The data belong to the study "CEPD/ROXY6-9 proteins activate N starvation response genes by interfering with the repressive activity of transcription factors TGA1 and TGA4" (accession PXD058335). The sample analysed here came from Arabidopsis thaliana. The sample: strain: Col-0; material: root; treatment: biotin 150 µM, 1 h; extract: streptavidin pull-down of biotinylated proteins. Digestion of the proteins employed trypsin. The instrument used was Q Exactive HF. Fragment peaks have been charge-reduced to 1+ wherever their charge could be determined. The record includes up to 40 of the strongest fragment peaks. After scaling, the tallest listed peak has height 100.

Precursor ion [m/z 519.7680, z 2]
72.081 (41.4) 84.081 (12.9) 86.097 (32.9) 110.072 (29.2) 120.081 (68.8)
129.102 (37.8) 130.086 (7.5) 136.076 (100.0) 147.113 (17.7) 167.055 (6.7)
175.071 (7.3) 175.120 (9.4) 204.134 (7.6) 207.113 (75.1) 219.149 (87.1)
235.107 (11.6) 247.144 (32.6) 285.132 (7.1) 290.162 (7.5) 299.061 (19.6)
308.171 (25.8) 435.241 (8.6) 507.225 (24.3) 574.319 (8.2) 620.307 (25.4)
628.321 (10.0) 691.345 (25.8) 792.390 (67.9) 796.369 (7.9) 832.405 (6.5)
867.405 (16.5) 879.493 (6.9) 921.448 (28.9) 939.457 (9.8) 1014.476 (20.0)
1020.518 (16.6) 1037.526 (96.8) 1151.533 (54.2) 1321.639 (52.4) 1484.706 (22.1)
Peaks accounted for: 147.11 (y1), 204.13 (y2), 507.23 (y4), 620.31 (y5), 691.35 (y6), 792.39 (y7), 939.46 (y8), 247.14 (b2), 129.10 (y1-H2O), 130.09 (y1-NH3), 921.45 (y8-H2O), 219.15 (a2), 72.08 (immonium V), 84.08 (immonium K-NH3), 86.10 (immonium L/I), 120.08 (immonium F)
Hits: {"VFTAIC[+71.0371]EGK": "leaning"}
Measured neutral mass: 1037.521 Da